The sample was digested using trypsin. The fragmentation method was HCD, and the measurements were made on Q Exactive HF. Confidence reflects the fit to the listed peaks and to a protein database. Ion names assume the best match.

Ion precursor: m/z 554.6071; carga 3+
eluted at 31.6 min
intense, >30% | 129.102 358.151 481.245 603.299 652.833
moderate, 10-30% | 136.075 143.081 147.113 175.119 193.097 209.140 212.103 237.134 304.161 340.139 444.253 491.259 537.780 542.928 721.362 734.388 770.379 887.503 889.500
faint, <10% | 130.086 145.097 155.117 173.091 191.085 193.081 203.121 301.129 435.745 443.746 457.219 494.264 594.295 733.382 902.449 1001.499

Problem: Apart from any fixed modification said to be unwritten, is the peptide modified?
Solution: Nope.

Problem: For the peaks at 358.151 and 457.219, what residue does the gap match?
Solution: Gap 99.068: valine (V), residue mass 99.068.

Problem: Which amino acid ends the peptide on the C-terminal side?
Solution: Residue: arginine (R).

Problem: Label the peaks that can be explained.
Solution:
175.12 y1 +R
304.16 y2 +E
443.75 y7^2+
494.26 y8^2+ +T
537.78 y9^2+ +S
603.30 y10^2+ +M
652.83 y11^2+ +V
721.36 y12^2+ +H
481.25 y12^3+
358.15 b3 +GYH
457.22 b4 +V
770.38 y6-NH3
594.30 y10-H2O^2+
340.14 b3-H2O
193.10 a2
209.14 int(HV-CO)
237.13 int(HV)
301.13 int(YH)
136.08 Imm-Y

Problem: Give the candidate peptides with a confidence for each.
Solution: {"GYHVMSTVPTREER": "99%"}